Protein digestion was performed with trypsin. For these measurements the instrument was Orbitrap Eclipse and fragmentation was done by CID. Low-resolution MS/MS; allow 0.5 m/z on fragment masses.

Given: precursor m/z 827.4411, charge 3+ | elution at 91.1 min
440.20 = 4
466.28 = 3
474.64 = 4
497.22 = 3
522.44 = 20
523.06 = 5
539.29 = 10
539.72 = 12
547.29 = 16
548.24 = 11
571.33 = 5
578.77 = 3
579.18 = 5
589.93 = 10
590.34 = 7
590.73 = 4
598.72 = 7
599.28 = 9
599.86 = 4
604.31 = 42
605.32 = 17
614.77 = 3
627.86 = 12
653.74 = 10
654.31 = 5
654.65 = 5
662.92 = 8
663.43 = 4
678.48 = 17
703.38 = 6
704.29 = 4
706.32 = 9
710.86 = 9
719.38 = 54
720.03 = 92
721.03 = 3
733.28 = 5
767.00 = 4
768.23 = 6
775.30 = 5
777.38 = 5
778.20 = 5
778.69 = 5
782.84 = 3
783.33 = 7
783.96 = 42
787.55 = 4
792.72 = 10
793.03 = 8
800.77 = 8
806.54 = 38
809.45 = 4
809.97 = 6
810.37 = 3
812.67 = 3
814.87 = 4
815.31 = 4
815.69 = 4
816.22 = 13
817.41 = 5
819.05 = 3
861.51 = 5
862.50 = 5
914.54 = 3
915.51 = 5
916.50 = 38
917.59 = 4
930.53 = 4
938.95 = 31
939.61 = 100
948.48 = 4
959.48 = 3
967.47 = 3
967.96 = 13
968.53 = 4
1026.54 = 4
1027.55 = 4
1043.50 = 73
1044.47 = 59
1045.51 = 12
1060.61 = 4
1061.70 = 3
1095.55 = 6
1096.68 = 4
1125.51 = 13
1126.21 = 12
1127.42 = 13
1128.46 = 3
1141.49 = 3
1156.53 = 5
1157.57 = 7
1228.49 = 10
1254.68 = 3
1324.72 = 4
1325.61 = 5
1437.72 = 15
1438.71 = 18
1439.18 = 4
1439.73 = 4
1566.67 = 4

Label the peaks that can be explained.
y_5 (547.29); y_6 +G (604.31); y_7 +V (703.38); y_10 +PEN (1043.50); y_10++ (522.44); y_11 +L (1156.53); y_11++ (578.77); y_14++ +FTQ (767.00); b_5 (861.51); b_6 +S (948.48); b_7 +F (1095.55); b_9 +TQ (1324.72); b_9++ (662.92); b_10 +L (1437.72); b_10++ (719.38); b_15++ (967.96); b_18++ +PFA (1125.51); b_10-H2O++ or b_10-NH3++ (710.86); y_17++ or b_14++ (938.95); y_6 iso1 (605.32); y_10 iso1 (1044.47); b_7 iso1 (1096.68)

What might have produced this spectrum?
(+304.21)-SVLEQSFTQLPENVGPFAGR (99%)

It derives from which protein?
AAA+ ATPase domain-containing protein (KY5_5107c, A0A291QFB1), residues 232 to 251.

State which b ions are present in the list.
b5, b6, b7, b9, b10, b15 and b18.

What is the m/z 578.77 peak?
The peak at m/z 578.77 is the ion y_11++, which here means the last 11 residues (LPENVGPFAGR), charge 2+.